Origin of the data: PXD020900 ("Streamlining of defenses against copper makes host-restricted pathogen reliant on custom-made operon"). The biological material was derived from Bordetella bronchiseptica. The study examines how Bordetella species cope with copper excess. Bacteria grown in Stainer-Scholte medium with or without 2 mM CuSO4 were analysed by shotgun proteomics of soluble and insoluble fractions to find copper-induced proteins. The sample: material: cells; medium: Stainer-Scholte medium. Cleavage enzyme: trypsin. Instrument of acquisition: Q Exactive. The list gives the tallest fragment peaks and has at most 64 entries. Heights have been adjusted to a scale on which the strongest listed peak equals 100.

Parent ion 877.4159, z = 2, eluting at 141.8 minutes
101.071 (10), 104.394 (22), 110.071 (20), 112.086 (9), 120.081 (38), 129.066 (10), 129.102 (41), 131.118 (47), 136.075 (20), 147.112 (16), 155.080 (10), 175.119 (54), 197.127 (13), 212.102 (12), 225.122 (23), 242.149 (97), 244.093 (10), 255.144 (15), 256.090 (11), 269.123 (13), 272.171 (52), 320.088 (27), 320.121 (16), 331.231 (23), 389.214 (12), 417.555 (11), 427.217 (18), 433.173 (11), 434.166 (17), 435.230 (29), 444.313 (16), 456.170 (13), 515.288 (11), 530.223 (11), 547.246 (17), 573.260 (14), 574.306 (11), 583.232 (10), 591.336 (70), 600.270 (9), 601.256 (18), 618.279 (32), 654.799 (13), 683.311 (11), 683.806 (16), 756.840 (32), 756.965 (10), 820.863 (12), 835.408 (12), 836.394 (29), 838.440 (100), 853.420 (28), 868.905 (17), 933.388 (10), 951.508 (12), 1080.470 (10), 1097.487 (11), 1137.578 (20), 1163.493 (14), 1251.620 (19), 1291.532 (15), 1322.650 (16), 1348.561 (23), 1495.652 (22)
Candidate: LQFGPNEDFDRYPR [confident]
Calculated mass: 1752.8220 Da
Precursor error: -2.7 ppm
Matched intensity: 53%
Bonds covered: 10 of 13
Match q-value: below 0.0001
Source protein: Pantothenate synthetase (panC, Q7WF42)
Protein positions: 56-69
Precursor neutral mass: 1752.817 Da
Annotation: 101.071 -> imm(Q), 112.086 -> imm(R-NH3), 120.081 -> imm(F), 136.075 -> imm(Y), 155.080 -> internal GP, 175.119 -> y1, 212.102 -> internal PN, 225.122 -> b2-NH3, 242.149 -> b2, 244.093 -> internal NE, 255.144 -> y2-NH3, 269.123 -> internal GPN, 272.171 -> y2, 389.214 -> b3, 435.230 -> y3, 456.170 -> internal PNED, 574.306 -> y4-NH3, 591.336 -> y4, 654.799 -> y10^2, 683.311 -> y11^2, 756.840 -> y12^2, 820.863 -> y13^2, 835.408 -> y6-H2O, 836.394 -> y6-NH3, 853.420 -> y6, 868.905 -> prec-NH3^2, 1080.470 -> y8-NH3, 1097.487 -> y8, 1163.493 -> b10, 1348.561 -> y11-NH3, 1495.652 -> y12-NH3
Apparently also in the isolation window: GDM[Oxidation]LANGELPPEAATPR [z=2] - 320.088 -> b3, 433.173 -> b4, 515.288 -> y5, 838.440 -> y8, 1137.578 -> y11, 1251.620 -> y12